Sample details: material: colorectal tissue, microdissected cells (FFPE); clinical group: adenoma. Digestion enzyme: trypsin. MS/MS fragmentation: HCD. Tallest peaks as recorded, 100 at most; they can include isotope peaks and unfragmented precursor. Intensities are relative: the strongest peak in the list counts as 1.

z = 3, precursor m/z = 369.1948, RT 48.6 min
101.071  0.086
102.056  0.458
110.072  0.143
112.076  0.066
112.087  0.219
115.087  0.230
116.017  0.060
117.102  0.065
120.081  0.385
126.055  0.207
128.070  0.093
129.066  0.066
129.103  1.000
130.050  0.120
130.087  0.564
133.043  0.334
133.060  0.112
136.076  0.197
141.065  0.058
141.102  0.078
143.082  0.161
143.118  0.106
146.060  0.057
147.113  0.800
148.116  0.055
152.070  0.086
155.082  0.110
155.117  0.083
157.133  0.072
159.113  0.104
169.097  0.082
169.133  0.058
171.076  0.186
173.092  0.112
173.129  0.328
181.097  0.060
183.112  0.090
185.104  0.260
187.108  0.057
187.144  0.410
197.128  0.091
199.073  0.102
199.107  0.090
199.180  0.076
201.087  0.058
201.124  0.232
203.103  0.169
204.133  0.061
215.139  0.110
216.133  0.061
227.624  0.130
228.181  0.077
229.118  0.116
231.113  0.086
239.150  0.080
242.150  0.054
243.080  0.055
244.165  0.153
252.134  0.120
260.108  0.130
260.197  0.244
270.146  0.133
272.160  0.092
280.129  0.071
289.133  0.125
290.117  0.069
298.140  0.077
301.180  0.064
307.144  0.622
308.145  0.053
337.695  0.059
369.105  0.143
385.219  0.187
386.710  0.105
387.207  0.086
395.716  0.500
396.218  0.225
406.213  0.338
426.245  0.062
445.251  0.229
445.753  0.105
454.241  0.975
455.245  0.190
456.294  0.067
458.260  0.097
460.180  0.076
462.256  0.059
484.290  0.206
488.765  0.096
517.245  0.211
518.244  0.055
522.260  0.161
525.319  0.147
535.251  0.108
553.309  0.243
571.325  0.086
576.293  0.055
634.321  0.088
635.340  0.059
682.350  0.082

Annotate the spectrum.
[(147.113, "y1 +K"), (307.144, "y2 +C[Carbamidomethyl]"), (406.213, "y3 +V"), (535.251, "y4 +E"), (634.321, "y5 +V"), (395.716, "y6++ +R"), (445.251, "y7++ +V"), (488.765, "y8++ +S"), (571.325, "b5"), (129.103, "y1-H2O"), (130.087, "y1-NH3"), (289.133, "y2-H2O"), (290.117, "y2-NH3"), (517.245, "y4-H2O"), (386.710, "y6-H2O++"), (387.207, "y6-NH3++"), (199.073, "b2-H2O"), (298.140, "b3-H2O"), (454.241, "b4-H2O"), (227.624, "b4-H2O++"), (553.309, "b5-H2O"), (682.350, "b6-H2O"), (102.056, "a1"), (385.219, "internal-RVE"), (484.290, "internal-VRVE"), (112.087, "imm(R-NH3)"), (133.043, "imm(C(cam))"), (148.116, "y1 13C"), (308.145, "y2 13C"), (396.218, "y6++ 13C"), (445.753, "y7++ 13C"), (455.245, "b4-H2O 13C"), (518.244, "y4-H2O 13C")]

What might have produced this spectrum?
ESVRVEVC[Carbamidomethyl]K [0.99]

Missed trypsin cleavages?
1: after R4.

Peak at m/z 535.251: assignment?
Identity of m/z 535.251: y4 - the last 4 residues (EVCK), charge 1+.

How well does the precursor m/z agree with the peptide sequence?
Theory gives m/z 369.1939; the error is then +2.6 ppm.